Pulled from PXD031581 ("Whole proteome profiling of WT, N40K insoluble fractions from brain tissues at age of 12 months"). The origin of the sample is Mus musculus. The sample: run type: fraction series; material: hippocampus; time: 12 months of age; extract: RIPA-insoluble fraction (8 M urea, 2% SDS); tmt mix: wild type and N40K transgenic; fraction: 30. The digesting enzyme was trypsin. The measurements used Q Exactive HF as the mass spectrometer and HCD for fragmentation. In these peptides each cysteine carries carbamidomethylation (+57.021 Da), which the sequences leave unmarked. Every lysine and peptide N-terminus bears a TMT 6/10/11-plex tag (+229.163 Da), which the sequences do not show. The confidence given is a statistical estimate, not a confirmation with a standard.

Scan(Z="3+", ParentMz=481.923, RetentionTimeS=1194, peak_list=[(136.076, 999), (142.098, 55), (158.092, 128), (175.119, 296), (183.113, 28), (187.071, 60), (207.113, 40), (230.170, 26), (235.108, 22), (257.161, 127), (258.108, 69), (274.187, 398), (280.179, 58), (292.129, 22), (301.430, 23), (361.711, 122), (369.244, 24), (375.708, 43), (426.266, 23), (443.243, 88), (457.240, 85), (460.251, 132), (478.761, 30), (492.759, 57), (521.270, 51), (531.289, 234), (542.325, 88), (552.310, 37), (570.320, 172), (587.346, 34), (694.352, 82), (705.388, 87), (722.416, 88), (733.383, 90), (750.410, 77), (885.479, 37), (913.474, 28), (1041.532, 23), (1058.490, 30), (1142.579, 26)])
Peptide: RGGSYYAGEVR
Chance of being right: 99%
Modifications: only the fixed ones; Formula: C60[13C]4H99N18[15N]O19; Calculated monoisotopic mass: 1442.7469 Da; Matched intensity: 84%; Cleavages seen: 8 of 10; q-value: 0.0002; Neutral mass: 1442.747 Da; Residues whose order the peaks leave open: G2-S4
Annotation: y1 at 175.119; y2 at 274.187; y4 at 460.251; y5 at 531.289; y6 at 694.352; y10 at 1058.490; b4 at 587.346; b5 at 750.410; b5^2 at 375.708; b6 at 913.474; b6^2 at 457.240; b7^2 at 492.759; b8 at 1041.532; b8^2 at 521.270; y1-NH3 at 158.092; y2-NH3 at 257.161; b2-NH3 at 426.266; b4-NH3 at 570.320; b5-NH3 at 733.383; a5 at 722.416; a6 at 885.479; int(GE) at 187.071; int(YA-CO) at 207.113; int(YA) at 235.108; int(AGE) at 258.108; int(YAG) at 292.129; immonium Y at 136.076; intact tag at 230.170